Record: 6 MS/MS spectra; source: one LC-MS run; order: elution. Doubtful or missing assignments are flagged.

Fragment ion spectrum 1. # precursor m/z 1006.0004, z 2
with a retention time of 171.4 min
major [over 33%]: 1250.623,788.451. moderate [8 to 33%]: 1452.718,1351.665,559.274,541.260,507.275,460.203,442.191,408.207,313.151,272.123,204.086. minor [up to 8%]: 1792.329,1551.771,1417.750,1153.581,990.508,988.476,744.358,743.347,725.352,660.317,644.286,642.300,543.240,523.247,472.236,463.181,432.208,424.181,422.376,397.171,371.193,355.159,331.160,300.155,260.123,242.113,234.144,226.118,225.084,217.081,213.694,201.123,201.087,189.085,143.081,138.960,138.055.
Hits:
  STAAEVTTPYSDPAIVSSSK (confidence 75%)
Peak annotations: [(143.081, "int(AA)"), (189.085, "b2"), (201.087, "int(AE)"), (201.123, "int(VT)"), (234.144, "y2"), (242.113, "b3-H2O"), (260.123, "b3"), (272.123, "int(AAE)"), (300.155, "int(AEV)"), (313.151, "b4-H2O"), (331.160, "b4"), (371.193, "int(AAEV)"), (408.207, "y4"), (432.208, "a5"), (442.191, "b5-H2O"), (460.203, "b5"), (463.181, "int(PYSD)"), (507.275, "y5"), (541.260, "b6-H2O"), (559.274, "b6"), (660.317, "b7"), (788.451, "y8"), (990.508, "y10"), (1153.581, "y11"), (1250.623, "y12"), (1351.665, "y13"), (1452.718, "y14")]

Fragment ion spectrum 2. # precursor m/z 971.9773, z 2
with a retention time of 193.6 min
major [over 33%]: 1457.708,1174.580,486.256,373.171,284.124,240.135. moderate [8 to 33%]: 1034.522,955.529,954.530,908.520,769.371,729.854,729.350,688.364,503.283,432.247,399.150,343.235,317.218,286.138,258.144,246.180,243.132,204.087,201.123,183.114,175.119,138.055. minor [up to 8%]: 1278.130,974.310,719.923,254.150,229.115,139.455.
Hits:
  ISGLDPADPNFQGQAN[Deamidated]AVK (confidence 99%)
Peak annotations: [(183.114, "b2-H2O"), (201.123, "b2"), (240.135, "b3-H2O"), (246.180, "y2"), (258.144, "b3"), (284.124, "int(DPA)"), (286.138, "int(GLD)"), (317.218, "y3"), (373.171, "int(SGLD)"), (399.150, "int(DPAD)"), (432.247, "y4"), (486.256, "b5"), (503.283, "y5"), (688.364, "y7"), (729.350, "y14²⁺"), (769.371, "b8"), (1174.580, "y11"), (1457.708, "y14")]

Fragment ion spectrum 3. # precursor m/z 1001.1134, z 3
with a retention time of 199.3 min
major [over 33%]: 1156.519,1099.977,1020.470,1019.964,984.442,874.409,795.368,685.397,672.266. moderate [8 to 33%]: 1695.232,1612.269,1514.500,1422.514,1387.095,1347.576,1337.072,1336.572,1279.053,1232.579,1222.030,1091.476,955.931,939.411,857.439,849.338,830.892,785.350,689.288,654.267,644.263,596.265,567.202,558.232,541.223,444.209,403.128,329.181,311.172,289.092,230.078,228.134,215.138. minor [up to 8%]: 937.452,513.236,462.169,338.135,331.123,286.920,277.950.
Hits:
  GGITDNMLC[Carbamidomethyl]AGYSAGGKDSC[Carbamidomethyl]QGDSGGPLVR selected as M+1 (confidence 99%)
Peak annotations: [(215.138, "int(IT)"), (228.134, "b3"), (230.078, "int(DN)"), (311.172, "b4-H2O"), (329.181, "b4"), (331.123, "int(TDN)"), (444.209, "b5"), (541.223, "b6-NH3"), (672.266, "b7-NH3"), (685.397, "y7"), (689.288, "b7"), (785.350, "b8-NH3"), (795.368, "y16²⁺"), (830.892, "y17²⁺"), (857.439, "y9"), (874.409, "y18²⁺"), (955.931, "y19²⁺"), (984.442, "y20²⁺"), (1019.964, "y21²⁺"), (1020.470, "y21²⁺ iso1"), (1091.476, "y22-NH3²⁺"), (1099.977, "y22²⁺"), (1156.519, "y23²⁺"), (1222.030, "y24²⁺"), (1232.579, "y12"), (1279.053, "y25²⁺"), (1336.572, "y26²⁺"), (1337.072, "y26²⁺ iso1"), (1347.576, "y13"), (1387.095, "y27²⁺")]

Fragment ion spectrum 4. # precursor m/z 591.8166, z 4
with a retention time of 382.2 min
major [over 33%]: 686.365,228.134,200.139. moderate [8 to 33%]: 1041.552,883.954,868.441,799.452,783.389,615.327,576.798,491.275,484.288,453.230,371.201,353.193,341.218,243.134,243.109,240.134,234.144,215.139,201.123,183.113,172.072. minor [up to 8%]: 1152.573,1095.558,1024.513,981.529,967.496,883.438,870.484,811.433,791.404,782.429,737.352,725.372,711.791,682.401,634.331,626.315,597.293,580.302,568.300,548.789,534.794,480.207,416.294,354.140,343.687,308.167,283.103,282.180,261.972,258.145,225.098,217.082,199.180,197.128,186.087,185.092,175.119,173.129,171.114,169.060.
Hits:
  NLLEKPSPSEVQGNALAMIHSK selected as M+1 (confidence 99%)
Peak annotations: [(172.072, "int(GN)"), (185.092, "int(PS)"), (186.087, "int(QG)"), (200.139, "a2"), (215.139, "int(LE-CO)"), (217.082, "int(SE)"), (225.098, "int(HS)"), (228.134, "b2"), (234.144, "y2"), (240.134, "int(EK-H2O)"), (243.109, "int(GNA)"), (243.134, "int(LE)"), (258.145, "int(EK)"), (308.167, "y5²⁺"), (341.218, "b3"), (343.687, "y6²⁺"), (353.193, "y3-H2O"), (371.201, "y3"), (453.230, "b4-NH3"), (484.288, "y4"), (576.798, "y11-NH3²⁺"), (615.327, "y5"), (686.365, "y6"), (782.429, "b7"), (791.404, "y15²⁺"), (799.452, "y7"), (870.484, "y8"), (883.438, "y17²⁺"), (967.496, "y9-NH3"), (1024.513, "y10-NH3"), (1041.552, "y10"), (1095.558, "b10"), (1152.573, "y11-NH3")]

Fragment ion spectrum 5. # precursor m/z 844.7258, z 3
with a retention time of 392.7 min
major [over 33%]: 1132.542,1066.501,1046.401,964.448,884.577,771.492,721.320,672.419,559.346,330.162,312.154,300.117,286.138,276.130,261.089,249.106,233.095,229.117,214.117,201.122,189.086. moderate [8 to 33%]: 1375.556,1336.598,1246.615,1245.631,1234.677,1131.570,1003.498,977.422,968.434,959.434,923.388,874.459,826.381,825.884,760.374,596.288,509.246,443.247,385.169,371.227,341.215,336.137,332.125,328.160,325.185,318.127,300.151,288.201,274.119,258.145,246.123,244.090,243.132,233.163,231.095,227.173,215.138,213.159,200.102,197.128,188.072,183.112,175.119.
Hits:
  MEATANELVEERDTAFQFLSTE selected as M+1 (confidence 90%)
Peak annotations: [(231.095, "y2-H2O"), (233.095, "a2"), (249.106, "y2"), (261.089, "b2"), (318.127, "y3-H2O"), (332.125, "b3"), (336.137, "y3"), (596.288, "y5"), (959.434, "b9"), (968.434, "b17²⁺")]

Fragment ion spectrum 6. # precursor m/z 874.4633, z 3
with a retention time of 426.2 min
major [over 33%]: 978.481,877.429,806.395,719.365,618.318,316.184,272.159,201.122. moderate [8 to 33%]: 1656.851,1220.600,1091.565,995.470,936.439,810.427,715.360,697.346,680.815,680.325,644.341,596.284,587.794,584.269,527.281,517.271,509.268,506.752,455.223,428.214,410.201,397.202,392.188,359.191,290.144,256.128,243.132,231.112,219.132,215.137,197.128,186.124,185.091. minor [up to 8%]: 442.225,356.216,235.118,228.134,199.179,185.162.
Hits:
  SLASSVSTIDNVILELTASTTNLDR selected as M+1 (confidence 99%)
Peak annotations: [(197.128, "int(TI-H2O)"), (201.122, "b2"), (215.137, "int(TI)"), (228.134, "int(NL)"), (243.132, "int(LE)"), (272.159, "b3"), (290.144, "y2"), (356.216, "int(ILE)"), (359.191, "b4"), (428.214, "b5-H2O"), (442.225, "int(IDNV)"), (517.271, "y4"), (527.281, "b6-H2O"), (618.318, "y5"), (715.360, "b8-H2O"), (719.365, "y6"), (806.395, "y7"), (877.429, "y8"), (978.481, "y9"), (1091.565, "y10"), (1220.600, "y11")]

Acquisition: Sample from Trichoplax sp. H2. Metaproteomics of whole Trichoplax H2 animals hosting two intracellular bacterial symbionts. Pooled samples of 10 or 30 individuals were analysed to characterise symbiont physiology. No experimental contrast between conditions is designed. The sample: material: whole animals. Protease used: trypsin. The instrument in this experiment was Q Exactive; ions were fragmented by HCD.